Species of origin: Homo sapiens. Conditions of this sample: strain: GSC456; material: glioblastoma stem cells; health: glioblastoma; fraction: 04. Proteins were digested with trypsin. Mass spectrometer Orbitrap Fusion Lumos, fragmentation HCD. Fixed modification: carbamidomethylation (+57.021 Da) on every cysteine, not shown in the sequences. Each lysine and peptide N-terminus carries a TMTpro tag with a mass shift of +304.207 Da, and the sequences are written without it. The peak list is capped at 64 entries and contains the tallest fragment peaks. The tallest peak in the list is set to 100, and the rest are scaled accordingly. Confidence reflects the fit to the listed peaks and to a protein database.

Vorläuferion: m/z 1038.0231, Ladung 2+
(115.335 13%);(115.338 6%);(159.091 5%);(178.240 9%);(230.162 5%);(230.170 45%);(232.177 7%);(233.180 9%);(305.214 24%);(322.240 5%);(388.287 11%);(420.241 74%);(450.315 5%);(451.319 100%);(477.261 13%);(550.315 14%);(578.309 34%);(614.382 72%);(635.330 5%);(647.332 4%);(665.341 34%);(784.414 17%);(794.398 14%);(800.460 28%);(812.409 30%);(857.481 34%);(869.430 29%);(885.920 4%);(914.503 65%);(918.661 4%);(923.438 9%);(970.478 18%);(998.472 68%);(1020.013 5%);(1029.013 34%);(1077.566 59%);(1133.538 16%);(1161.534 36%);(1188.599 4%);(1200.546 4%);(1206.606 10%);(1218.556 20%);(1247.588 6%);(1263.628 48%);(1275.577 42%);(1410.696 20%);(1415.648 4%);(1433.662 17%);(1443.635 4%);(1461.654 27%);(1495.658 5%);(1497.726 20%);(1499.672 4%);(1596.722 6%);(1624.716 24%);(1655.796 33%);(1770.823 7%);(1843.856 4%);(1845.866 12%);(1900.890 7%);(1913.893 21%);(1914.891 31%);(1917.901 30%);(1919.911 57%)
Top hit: DGTSFGEYGGWYK, probability 99%
Modifications: only the fixed ones
Formula: C84[13C]14H137N17[15N]4O28
Calculated mass: 2074.0293 Da
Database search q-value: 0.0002
Species: Homo sapiens
Measured neutral mass: 2074.032 Da
Ions assigned: 451.319: y(1)+, 614.382: y(2)+, 800.460: y(3)+, 857.481: y(4)+, 914.503: y(5)+, 1077.566: y(6)+, 1206.606: y(7)+, 1263.628: y(8)+, 1410.696: y(9)+, 1497.726: y(10)+, 1655.796: y(12)+, 420.241: b(1)+, 477.261: b(2)+, 578.309: b(3)+, 665.341: b(4)+, 812.409: b(5)+, 869.430: b(6)+, 998.472: b(7)+, 1161.534: b(8)+, 1218.556: b(9)+, 1275.577: b(10)+, 1461.654: b(11)+, 1624.716: b(12)+, 1188.599: y(7)-H2O+, 647.332: b(4)-H2O+, 794.398: b(5)-H2O+, 1200.546: b(9)-H2O+, 1443.635: b(11)-H2O+, 550.315: a(3)+, 784.414: a(5)+, 970.478: a(7)+, 1133.538: a(8)+, 1247.588: a(10)+, 1433.662: a(11)+, 1596.722: a(12)+, 1029.013: p-H2O++, 159.091: imm(W), 305.214: whole tag